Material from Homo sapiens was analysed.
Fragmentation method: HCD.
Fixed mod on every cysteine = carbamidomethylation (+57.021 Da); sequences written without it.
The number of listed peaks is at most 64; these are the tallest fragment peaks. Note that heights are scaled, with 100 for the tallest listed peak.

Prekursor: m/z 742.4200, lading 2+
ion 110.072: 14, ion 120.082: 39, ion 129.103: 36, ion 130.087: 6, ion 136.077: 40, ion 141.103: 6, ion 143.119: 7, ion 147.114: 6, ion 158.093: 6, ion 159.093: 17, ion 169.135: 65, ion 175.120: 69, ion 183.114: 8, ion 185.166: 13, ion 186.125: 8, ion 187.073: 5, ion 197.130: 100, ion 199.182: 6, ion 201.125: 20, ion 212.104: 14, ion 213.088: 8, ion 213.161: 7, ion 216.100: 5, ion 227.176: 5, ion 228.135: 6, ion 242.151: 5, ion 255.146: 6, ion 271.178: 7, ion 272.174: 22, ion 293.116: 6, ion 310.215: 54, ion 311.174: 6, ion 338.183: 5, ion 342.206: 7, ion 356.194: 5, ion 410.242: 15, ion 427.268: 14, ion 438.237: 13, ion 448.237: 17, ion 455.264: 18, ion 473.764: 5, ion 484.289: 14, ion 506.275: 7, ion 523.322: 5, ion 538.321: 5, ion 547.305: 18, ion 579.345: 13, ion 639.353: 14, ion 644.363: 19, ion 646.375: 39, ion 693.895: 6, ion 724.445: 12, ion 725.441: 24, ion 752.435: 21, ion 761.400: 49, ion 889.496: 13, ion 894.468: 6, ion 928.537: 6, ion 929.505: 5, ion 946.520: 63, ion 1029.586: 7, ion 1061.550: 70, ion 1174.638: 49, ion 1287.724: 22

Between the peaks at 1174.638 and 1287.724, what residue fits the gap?
The residue mass of leucine or isoleucine (L/I) is 113.084, which matches the gap of 113.086.

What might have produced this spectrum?
PVILDGKDVVAMAR (0.99)

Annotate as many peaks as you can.
158.093 = y1-NH3 | 169.135 = a2 | 175.120 = y1 | 185.166 = internal VI-CO | 186.125 = internal GK | 197.130 = b2 | 199.182 = internal IL-CO | 213.161 = internal VI | 227.176 = internal IL | 310.215 = b3 | 342.206 = internal ILD | 448.237 = y4 | 473.764 = y9++ | 547.305 = y5 | 644.363 = y12++ | 646.375 = y6 | 693.895 = y13++ | 761.400 = y7 | 889.496 = y8 | 946.520 = y9 | 1061.550 = y10 | 1174.638 = y11 | 1287.724 = y12

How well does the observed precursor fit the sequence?
The calculated value is m/z 742.4187, and the resulting error is +1.8 ppm.